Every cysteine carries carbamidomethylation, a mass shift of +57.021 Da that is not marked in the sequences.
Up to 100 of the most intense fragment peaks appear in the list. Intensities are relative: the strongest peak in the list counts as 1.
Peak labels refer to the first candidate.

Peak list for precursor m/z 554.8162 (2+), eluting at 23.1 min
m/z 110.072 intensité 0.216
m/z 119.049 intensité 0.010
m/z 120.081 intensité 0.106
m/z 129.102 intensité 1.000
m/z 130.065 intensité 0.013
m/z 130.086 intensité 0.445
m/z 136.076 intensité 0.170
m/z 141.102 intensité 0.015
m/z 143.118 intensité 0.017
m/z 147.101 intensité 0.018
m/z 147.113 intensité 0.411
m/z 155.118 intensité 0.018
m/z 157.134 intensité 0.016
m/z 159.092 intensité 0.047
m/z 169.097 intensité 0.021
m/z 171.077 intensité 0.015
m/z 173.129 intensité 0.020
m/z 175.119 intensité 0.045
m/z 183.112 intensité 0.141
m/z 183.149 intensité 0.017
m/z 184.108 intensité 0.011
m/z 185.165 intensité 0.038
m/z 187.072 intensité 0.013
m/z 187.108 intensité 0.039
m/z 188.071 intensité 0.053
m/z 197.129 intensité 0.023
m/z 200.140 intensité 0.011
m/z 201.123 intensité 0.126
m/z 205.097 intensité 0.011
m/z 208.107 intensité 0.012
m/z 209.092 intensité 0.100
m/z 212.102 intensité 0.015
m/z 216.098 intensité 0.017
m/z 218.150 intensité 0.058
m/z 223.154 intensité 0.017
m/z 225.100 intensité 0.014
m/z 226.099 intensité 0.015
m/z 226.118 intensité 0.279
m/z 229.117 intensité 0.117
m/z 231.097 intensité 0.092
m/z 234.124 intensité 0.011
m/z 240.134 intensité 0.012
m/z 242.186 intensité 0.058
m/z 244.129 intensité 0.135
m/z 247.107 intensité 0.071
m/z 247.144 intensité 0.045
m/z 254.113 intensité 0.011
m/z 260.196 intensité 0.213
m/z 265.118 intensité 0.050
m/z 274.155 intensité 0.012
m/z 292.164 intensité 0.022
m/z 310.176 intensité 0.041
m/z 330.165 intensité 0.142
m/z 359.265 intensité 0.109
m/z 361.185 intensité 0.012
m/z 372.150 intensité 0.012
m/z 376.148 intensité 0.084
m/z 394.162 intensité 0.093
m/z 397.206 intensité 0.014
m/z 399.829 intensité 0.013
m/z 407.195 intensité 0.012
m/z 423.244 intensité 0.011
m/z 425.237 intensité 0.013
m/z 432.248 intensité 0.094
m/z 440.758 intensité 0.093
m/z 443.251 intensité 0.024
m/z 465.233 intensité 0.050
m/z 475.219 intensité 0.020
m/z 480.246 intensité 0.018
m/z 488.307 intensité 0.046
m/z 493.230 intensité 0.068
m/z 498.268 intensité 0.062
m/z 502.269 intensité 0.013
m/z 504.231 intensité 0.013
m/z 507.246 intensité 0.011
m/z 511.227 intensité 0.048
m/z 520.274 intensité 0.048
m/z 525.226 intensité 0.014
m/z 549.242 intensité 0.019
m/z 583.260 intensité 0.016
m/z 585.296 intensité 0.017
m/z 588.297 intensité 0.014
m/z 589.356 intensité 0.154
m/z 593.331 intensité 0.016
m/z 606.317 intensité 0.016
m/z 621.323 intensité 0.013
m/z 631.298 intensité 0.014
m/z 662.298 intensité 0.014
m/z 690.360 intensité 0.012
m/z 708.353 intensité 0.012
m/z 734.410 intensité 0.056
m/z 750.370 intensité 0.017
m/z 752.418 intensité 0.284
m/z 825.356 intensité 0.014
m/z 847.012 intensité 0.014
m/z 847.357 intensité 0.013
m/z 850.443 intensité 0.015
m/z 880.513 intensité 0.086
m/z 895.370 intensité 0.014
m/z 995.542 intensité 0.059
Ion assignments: y1-H2O at 129.102, y1-NH3 at 130.086, Y immonium at 136.076, y1 at 147.113, a2 at 201.123, b2 at 229.117, internal TE at 231.097, y2-H2O at 242.186, internal DK at 244.129, internal YT-H2O at 247.107, y2 at 260.196, internal YT at 265.118, internal KY at 292.164, internal TEV at 330.165, y3 at 359.265, internal YTE-H2O at 376.148, internal YTE at 394.162, y7-NH3++ at 432.248, y7++ at 440.758, internal TEVL at 443.251, y4 at 488.307, internal YTEV at 493.230, y8++ at 498.268, b4-H2O at 502.269, b4 at 520.274, y5 at 589.356, a5 at 593.331, b5 at 621.323, y6-H2O at 734.410, b6 at 750.370, y6 at 752.418, y7 at 880.513, y8 at 995.542
Call: IDKYTEVLK
Estimated probability: 99%
Monoisotopic mass: 1107.6176 Da
Explained intensity: 68%
Bonds covered: 8 of 8
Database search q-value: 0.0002
Source protein: Large ribosomal subunit protein uL13 (RPL13A, P40429)
Observed mass: 1107.618 Da
Residues whose order the peaks leave open: none

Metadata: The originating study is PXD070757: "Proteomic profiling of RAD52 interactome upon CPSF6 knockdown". This sample is of Homo sapiens origin. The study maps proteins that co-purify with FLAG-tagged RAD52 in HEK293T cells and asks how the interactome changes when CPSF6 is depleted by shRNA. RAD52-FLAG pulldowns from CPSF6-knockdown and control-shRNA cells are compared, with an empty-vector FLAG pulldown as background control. Sample details: strain: HEK293T; material: cells; treatment: RAD52-FLAG bait; extract: anti-FLAG immunoprecipitation. The peptides come from proteins digested with trypsin. Fragmentation by HCD; spectra measured on Q Exactive.